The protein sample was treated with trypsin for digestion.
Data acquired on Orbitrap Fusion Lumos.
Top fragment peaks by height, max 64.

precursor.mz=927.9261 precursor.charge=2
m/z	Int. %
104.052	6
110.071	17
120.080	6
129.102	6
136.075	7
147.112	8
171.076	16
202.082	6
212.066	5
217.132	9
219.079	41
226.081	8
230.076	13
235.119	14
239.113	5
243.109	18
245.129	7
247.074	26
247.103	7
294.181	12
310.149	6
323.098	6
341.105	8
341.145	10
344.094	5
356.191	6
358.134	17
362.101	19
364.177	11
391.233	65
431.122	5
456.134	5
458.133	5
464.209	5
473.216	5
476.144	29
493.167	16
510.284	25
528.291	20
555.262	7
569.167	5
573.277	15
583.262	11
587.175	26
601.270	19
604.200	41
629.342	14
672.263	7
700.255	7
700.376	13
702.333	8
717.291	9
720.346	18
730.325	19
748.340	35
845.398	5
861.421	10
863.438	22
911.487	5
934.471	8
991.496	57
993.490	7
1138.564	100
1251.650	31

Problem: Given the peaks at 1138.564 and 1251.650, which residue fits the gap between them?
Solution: A gap of 113.086 fits leucine or isoleucine (L/I), residue mass 113.084.

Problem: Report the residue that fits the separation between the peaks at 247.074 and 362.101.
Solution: Here the gap is 115.027, a match for aspartate (D) with its residue mass of 115.027.

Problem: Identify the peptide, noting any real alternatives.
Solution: DMDNQIFGAYATHPFK (very high, 99%)

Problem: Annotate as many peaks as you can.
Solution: 1138.564 = y10 | 391.233 = y3 | 991.496 = y9 | 219.079 = a2 | 604.200 = b5 | 1251.650 = y11 | 476.144 = b4 | 247.074 = b2 | 587.175 = b5-NH3 | 510.284 = y4-H2O | 863.438 = y7 | 528.291 = y4 | 362.101 = b3 | 243.109 = int(NQ) | 110.071 = imm(H) | 358.134 = int(DNQ) | 629.342 = y5 | 235.119 = int(HP) | 230.076 = int(DN) | 700.376 = y6 | 294.181 = y2 | 217.132 = int(PF-CO) | 717.291 = b6 | 147.112 = y1 | 934.471 = y8 | 245.129 = int(PF) | 700.255 = b6-NH3 | 136.075 = imm(Y) | 310.149 = int(ATH) | 129.102 = y1-H2O | 202.082 = int(DN-CO) | 104.052 = imm(M) | 120.080 = imm(F) | 356.191 = int(NQI) | 344.094 = b3-H2O | 473.216 = int(YATH) | 239.113 = int(TH) | 458.133 = b4-H2O

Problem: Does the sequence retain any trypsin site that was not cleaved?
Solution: No site was missed.

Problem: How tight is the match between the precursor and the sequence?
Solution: m/z calculated: 927.9276. Resulting error: -1.6 ppm.

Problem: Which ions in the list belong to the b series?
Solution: b2, b3, b4, b5 and b6.

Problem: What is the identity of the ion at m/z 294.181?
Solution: m/z 294.181 represents y2, namely the last 2 residues (FK), charge 1+.